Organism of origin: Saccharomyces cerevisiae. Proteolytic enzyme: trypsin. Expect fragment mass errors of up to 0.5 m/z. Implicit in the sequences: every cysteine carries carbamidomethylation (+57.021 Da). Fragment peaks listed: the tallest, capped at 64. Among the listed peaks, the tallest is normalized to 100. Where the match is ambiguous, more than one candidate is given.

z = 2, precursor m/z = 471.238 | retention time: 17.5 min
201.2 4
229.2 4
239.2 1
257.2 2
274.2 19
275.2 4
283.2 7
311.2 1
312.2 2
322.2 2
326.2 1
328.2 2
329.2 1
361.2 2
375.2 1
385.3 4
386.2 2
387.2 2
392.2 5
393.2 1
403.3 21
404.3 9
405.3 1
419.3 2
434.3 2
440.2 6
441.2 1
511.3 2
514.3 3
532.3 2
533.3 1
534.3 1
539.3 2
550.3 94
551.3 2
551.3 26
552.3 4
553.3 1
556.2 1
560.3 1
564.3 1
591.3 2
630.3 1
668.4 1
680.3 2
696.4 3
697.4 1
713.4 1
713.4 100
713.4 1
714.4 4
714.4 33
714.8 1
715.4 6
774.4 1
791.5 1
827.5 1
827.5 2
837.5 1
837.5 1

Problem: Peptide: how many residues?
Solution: It has 7 residues.

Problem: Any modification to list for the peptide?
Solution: No, nothing to report.

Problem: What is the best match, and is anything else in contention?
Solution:
- DLYFEVR, 99%

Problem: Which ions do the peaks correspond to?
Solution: 201.2 a2+, 229.2 b2+, 257.2 y2-NH3+, 274.2 y2+, 385.3 y3-H2O+, 392.2 b3+, 393.2 b3+ isotope, 403.3 y3+, 511.3 a4+, 539.3 b4+, 550.3 y4+, 551.3 y4+ isotope, 696.4 y5-NH3+, 697.4 y5-NH3+ isotope, 713.4 y5+